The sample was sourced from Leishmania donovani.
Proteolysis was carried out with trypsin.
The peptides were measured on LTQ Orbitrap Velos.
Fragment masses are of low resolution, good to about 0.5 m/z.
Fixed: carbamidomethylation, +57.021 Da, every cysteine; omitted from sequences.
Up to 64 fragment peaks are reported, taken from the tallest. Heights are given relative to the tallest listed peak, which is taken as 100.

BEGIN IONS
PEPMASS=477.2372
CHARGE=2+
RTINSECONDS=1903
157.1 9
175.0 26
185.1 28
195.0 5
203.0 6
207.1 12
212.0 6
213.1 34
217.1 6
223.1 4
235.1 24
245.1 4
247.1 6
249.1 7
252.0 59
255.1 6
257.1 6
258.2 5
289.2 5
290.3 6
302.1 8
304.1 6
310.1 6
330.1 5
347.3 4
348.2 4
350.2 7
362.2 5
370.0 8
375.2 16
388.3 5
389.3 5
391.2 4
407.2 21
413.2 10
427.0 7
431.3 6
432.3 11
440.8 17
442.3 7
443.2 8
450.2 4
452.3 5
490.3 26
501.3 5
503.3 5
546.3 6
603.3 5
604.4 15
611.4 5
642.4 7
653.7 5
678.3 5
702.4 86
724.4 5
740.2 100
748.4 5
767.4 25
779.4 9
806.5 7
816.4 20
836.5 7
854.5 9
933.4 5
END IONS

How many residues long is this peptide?
A total of 8 residues.

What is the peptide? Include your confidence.
HNPDFPAR
Certainty: high

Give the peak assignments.
y1 175.0
y4 490.3
y6 702.4
y7 816.4
b2 252.0
b5 611.4
b7 779.4
y1-H2O 157.1
b2-NH3 235.1

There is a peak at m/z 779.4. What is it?
mz=779.4; ion=b7; description=the first 7 residues (HNPDFPA), charge 1+

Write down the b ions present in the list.
b2, b5 and b7.

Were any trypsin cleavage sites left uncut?
None were missed.